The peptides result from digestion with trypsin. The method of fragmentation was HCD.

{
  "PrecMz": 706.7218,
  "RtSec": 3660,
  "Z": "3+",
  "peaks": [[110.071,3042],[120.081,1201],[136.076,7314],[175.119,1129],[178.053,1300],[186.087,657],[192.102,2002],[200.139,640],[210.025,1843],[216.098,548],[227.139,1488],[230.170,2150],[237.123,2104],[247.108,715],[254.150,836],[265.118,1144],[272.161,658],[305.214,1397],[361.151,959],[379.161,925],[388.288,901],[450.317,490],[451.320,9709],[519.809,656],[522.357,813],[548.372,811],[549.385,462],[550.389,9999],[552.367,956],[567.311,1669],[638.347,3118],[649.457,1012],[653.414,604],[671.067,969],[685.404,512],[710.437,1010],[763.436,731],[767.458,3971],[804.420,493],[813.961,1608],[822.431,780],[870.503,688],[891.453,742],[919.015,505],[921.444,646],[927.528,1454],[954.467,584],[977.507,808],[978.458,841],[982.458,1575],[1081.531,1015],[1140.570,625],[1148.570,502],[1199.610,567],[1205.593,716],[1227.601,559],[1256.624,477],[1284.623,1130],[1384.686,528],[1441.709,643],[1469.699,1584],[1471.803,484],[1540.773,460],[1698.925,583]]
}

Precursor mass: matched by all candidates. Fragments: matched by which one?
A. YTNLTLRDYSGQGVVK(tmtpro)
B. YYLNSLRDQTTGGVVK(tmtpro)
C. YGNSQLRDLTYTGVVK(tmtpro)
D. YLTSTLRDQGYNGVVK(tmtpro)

Option A, YTNLTLRDYSGQGVVK(tmtpro).

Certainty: firm
Fragment ions:
y(1) +K(tmtpro)	451.320
y(2) +V	550.389
y(3) +V	649.457
y(11)(2+)	763.436
y(12)(2+) +T	813.961
y(13)(2+) +L	870.503
y(14)(2+) +N	927.528
b(2) +YT	265.118
b(3) +N	379.161
b(8)	977.507
b(9) +Y	1140.570
b(10) +S	1227.601
b(11) +G	1284.623
b(13) +QG	1469.699
y(14)-17(2+)	919.015
b(2)-18	247.108
b(3)-18	361.151
a(2)	237.123
a(10)	1199.610
a(11)	1256.624
a(13)	1441.709
int GQ	186.087
int TN	216.098
Imm-Y	136.076
whole tag	305.214